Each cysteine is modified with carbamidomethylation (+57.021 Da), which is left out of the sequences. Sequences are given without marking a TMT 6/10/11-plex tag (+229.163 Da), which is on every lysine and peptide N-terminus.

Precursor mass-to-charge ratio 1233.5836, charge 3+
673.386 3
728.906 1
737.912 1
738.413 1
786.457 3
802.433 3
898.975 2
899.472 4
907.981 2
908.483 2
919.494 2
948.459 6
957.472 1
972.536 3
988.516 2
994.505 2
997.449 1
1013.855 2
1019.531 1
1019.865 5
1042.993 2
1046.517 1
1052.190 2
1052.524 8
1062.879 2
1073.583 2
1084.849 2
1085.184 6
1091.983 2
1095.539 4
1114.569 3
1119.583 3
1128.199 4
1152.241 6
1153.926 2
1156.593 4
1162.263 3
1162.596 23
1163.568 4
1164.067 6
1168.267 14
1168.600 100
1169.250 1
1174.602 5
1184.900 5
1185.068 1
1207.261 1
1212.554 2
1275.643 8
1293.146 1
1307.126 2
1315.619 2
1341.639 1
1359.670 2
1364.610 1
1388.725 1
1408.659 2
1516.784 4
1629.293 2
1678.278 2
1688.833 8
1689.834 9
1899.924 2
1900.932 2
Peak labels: 919.494 y6 | 1091.983 y14^2 | 1212.554 y16^2 | 786.457 b5 | 972.536 b6 | 1073.583 b7 | 1275.643 b9 | 1388.725 b10 | 1516.784 b11 | 1688.833 b13 | 1307.126 b18^2 | 988.516 y7-H3PO4 | 673.386 y8-H3PO4^2 | 737.912 y9-H3PO4^2 | 802.433 y10-H3PO4^2 | 997.449 y12-NH3^2 | 1042.993 y14-H3PO4^2 | 1163.568 y16-H3PO4^2 | 1899.924 b15-H3PO4 | 1341.639 b19-H3PO4^2 | 738.413 y9-H3PO4^2 iso1 | 1164.067 y16-H3PO4^2 iso1 | 1689.834 b13 iso1 | 1900.932 b15-H3PO4 iso1
Possible identities:
1) DNLTLWTSDLQGDQT(+79.97)EEKS(+79.97)KDEGLE | 0.99
Mods: phosphorylation on T15 and phosphorylation on S19 | Precursor mass error: +0.9 ppm | Intensity explained: 24% | Organism: Plasmodium falciparum | Measured neutral mass: 3697.729 Da

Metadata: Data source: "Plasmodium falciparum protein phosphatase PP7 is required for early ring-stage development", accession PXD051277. The specimen is from Plasmodium falciparum 3D7. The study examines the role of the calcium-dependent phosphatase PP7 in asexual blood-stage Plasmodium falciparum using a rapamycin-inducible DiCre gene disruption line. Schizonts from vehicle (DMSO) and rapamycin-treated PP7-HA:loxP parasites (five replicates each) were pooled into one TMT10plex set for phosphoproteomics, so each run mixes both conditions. Experimental condition: strain: 3D7 DiCre PP7-HA:loxP; material: schizonts (saponin-lysed parasite pellet); medium: RPMI 1640 with Albumax II in human erythrocytes; extract: SMOAC phosphopeptide enrichment, basic reversed-phase fractionation; tmt channels: vehicle (DMSO) vs rapamycin-induced PP7 disruption, 5 each; fraction: fraction 4. Digestion enzyme: trypsin. The peptide ions were fragmented by CID; the mass spectrometer was Orbitrap Eclipse.